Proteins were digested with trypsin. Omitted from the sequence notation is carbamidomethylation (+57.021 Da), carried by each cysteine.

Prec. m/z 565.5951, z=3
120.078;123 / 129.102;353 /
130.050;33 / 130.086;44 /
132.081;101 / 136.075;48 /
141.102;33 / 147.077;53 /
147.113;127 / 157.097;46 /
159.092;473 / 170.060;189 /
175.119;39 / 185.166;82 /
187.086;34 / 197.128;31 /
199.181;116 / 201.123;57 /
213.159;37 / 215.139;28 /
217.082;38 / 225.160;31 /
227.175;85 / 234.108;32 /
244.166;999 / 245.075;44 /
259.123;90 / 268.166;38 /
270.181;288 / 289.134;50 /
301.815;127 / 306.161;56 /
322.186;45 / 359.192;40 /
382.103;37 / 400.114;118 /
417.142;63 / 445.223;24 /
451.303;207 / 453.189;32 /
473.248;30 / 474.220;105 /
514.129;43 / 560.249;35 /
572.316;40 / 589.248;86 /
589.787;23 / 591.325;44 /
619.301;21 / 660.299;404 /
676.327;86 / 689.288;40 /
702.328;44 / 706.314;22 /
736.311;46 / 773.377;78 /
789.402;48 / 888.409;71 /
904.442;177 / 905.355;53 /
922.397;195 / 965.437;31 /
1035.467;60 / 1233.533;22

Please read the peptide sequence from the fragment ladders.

The precursor's neutral mass is 1693.763 Da, given m/z 565.5951 and charge 3+.

Reading the y ions from the C-terminus, with water plus a proton (19.018) as the start:
y1 147.113: +128.095 = K
y2 244.166: +97.053 = P
y3 359.192: +115.026 = D
y4 474.220: +115.028 = D
y5 660.299: +186.079 = W
y6 773.377: +113.078 = L/I
y7 888.409: +115.032 = D
y? 1233.533: +345.124 = a stretch of undetermined residues
From the final y ion to the whole peptide (MH+): 461.24 = a stretch of undetermined residues

b ions read from the N-terminal end; the starting point is a proton (1.007):
b? 706.314: +705.307 = a stretch of undetermined residues
b? 922.397: +216.083 = maybe D + T, or E + S; order not shown
b? 1035.467: +113.070 = L/I

From b 706.314, y 1233.533 and the neutral mass: 244.07 = maybe D + E, or M(+15.99) + P; order not shown
From b 706.314, y 888.409 and the neutral mass: 101.06 = T

So far the sequence reads [461.24][244.07]TDLWDDPK, with masses in place of the unread parts. Mass does not tell L from I, so L stands for either.

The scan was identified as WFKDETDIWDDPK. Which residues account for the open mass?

461.24 = WFK (calculated 461.243)
244.07 = DE (calculated 244.070)
The whole peptide comes to 1693.762 Da, against 1693.763 measured.

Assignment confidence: 99%
Identified fragments: 244.166 is y2, 159.092 is imm(W), 660.299 is y5, 129.102 is y1-H2O, 922.397 is b7, 147.113 is y1, 474.220 is y4, 773.377 is y6, 888.409 is y7, 417.142 is internal-WDD, 1035.467 is b8, 306.161 is a2, 905.355 is b7-NH3, 245.075 is internal-DE, 130.086 is y1-NH3, 359.192 is y3, 689.288 is b5-NH3, 217.082 is internal-TD, 560.249 is b4-NH3, 453.189 is b7-NH3(2+), 445.223 is b3-NH3, 1233.533 is y10, 706.314 is b5